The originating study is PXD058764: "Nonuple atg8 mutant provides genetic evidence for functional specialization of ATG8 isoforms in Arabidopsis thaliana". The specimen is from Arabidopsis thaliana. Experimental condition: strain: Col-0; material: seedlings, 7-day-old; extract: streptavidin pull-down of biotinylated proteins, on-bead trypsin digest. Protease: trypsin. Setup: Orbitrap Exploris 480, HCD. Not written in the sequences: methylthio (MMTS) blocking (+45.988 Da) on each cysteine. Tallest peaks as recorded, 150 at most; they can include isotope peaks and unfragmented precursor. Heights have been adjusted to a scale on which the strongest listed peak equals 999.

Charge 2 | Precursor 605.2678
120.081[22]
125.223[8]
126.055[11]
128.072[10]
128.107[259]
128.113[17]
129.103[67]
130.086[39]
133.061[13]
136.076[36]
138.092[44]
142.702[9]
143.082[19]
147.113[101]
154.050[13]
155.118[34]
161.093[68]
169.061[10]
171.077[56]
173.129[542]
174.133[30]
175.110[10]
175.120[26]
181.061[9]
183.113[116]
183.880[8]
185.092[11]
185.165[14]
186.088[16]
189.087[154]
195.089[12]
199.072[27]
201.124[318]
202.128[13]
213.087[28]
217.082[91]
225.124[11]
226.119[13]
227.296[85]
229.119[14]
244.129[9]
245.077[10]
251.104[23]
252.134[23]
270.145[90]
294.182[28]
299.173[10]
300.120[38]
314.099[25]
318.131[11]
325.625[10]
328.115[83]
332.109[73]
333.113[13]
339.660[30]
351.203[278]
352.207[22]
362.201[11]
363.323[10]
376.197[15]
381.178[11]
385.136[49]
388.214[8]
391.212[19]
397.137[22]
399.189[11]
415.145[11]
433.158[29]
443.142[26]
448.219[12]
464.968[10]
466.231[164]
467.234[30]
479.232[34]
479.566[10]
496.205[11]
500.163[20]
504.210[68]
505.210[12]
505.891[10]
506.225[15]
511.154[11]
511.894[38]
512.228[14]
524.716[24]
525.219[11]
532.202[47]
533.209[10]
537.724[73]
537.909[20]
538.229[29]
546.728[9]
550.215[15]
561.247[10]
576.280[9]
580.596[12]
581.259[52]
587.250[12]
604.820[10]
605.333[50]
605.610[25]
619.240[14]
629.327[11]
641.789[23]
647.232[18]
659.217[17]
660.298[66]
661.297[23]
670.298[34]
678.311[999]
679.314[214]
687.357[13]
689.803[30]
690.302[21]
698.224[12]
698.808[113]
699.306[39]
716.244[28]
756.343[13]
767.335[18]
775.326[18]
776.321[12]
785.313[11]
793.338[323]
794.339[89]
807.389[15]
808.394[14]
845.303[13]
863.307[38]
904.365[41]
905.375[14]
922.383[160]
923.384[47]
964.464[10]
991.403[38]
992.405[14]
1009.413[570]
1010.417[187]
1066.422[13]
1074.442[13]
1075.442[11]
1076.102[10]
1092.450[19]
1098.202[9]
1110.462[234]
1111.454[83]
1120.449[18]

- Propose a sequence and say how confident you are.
  VTSEDPDDGFK - 99%

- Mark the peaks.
  y1+ at 147.113; y2+ at 294.182; y3+ at 351.203; y4+ at 466.231; y5+ at 581.259; y6+ at 678.311; y6++ at 339.660; y7+ at 793.338; y8+ at 922.383; y9+ at 1009.413; y10+ at 1110.462; b2+ at 201.124; y1-H2O+ at 129.103; y1-NH3+ at 130.086; y4-H2O+ at 448.219; y6-H2O+ at 660.298; y7-H2O+ at 775.326; y8-H2O+ at 904.365; y9-H2O+ at 991.403; y9-H2O++ at 496.205; y10-H2O+ at 1092.450; y10-H2O++ at 546.728; b2-H2O+ at 183.113; b3-H2O+ at 270.145; b4-H2O+ at 399.189; a2+ at 173.129; internal TS-CO at 161.093; internal TS-H2O at 171.077; internal DP-CO at 185.092; internal TS at 189.087; internal SE-H2O at 199.072; internal DP at 213.087; internal SE at 217.082; internal ED at 245.077; internal TSE-H2O at 300.120; internal SED-H2O at 314.099; internal TSE at 318.131; internal DPD at 328.115; internal SED at 332.109; internal PDDG at 385.136; internal TSED at 433.158; internal DPDD at 443.142; internal PDDGF at 532.202; Imm-F at 120.081; a2+ isotope at 174.133; b2+ isotope at 202.128; internal SED isotope at 333.113; y3+ isotope at 352.207; y4+ isotope at 467.234; internal PDDGF isotope at 533.209; y6-H2O+ isotope at 661.297; y6+ isotope at 679.314; y7+ isotope at 794.339; y8-H2O+ isotope at 905.375; y8+ isotope at 923.384; y9-H2O+ isotope at 992.405; y9+ isotope at 1010.417

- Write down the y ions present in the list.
  y1, y2, y3, y4, y5, y6, y7, y8, y9 and y10.

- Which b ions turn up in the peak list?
  b2.

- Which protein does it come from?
  Acetyl-CoA carboxylase 1 (ACC1, Q38970), residues 435 to 445; the same sequence is also encoded elsewhere (other genes: 8).